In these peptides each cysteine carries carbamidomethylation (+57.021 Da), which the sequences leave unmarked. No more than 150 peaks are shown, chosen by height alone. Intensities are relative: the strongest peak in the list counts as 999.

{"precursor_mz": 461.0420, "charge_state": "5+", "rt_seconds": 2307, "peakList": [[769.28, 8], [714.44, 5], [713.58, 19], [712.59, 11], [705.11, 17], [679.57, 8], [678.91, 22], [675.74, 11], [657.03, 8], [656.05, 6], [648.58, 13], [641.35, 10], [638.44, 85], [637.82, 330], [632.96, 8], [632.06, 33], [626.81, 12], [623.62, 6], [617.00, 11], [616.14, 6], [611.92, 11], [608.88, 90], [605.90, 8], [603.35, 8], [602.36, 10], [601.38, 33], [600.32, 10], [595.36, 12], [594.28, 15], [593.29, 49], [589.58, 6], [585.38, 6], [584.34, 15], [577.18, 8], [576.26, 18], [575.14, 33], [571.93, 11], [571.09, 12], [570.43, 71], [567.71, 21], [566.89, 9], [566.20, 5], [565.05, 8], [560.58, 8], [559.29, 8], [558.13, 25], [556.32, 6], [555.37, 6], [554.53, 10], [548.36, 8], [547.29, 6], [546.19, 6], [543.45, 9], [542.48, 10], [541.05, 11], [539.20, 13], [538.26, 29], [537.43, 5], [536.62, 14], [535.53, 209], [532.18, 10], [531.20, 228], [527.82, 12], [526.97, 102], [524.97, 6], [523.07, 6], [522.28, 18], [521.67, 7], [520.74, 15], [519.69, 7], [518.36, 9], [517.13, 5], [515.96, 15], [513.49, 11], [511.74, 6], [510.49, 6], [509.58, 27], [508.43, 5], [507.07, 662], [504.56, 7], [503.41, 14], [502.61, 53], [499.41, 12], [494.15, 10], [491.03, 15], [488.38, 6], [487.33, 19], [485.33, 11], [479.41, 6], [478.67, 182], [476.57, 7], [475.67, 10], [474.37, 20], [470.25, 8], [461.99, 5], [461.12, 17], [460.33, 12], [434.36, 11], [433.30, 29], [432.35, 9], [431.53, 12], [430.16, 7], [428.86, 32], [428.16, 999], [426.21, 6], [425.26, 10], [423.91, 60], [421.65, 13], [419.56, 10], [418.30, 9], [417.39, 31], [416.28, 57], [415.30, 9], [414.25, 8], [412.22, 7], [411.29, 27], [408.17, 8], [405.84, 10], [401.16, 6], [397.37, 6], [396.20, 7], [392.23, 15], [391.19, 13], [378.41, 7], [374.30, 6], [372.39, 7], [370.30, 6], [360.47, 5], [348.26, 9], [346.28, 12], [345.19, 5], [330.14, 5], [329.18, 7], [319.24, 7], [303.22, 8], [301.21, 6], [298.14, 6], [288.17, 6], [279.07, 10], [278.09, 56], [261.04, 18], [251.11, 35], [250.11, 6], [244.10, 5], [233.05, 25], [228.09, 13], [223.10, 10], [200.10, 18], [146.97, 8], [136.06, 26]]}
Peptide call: YNISDSRPHVQQFQNAIRK (0.99)
Modified residues: none
Molecular formula: C100H157N33O30
Theoretical neutral mass: 2300.1774 Da
Mass error: -1.6 ppm
Protein's organism: Saccharomyces cerevisiae
Measured neutral mass: 2300.174 Da
Residues whose order the peaks leave open: Y1-N2, S6-Q14, N15-A16, I17-K19
Annotation: 278.09: b2, 416.28: y3, 526.97: b9-H2O²⁺, 593.29: b5, 594.28: b5 13C, 601.38: y5, 602.36: y5 13C, 608.88: y15³⁺, 637.82: y16³⁺

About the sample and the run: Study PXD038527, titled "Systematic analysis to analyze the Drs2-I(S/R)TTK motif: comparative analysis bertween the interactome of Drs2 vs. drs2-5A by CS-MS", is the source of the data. Sample from Saccharomyces cerevisiae. Recorded for this sample: material: cells; treatment: DSSO crosslinking 2.5 mM; extract: GFP-Trap pull-down. The protease used was trypsin. Mass spectrometer LTQ Orbitrap Velos, fragmentation CID. The fragment scans are low resolution (about ±0.5 m/z).